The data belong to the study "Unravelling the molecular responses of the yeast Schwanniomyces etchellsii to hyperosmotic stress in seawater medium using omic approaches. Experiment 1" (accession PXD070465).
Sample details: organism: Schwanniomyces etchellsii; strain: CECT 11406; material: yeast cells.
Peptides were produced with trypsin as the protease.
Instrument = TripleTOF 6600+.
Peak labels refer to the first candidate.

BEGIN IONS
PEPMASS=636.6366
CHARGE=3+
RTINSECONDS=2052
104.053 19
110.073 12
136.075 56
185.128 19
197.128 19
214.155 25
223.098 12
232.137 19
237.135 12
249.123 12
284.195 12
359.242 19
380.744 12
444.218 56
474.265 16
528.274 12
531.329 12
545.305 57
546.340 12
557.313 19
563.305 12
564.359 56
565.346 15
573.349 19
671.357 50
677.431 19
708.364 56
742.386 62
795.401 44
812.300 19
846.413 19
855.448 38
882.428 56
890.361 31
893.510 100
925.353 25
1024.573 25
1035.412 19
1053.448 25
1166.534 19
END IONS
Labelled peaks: {"y2 +GR": 232.137, "y4 +PD": 444.218, "y5 +I": 557.313, "y6 +N": 671.357, "y7 +A": 742.386, "b7": 890.361, "b8 +Y": 1053.448, "b9 +L": 1166.534, "b8-H2O": 1035.412, "a2": 214.155, "int PDFC(+57.02)EY": 812.300, "imm(Y)": 136.075}
Top candidate: QLPDFC(+57.02)EYLANIPDGR, probable
Modified residues: carbamidomethylation on C6
Molecular formula: C84H126N22O27S
Calculated mass: 1906.8883 Da
Precursor error: -0.2 ppm
Matched intensity: 35%
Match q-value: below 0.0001
Precursor neutral mass: 1906.888 Da
Residues the ladder does not order: Q1-E7, P13-D14, G15-R16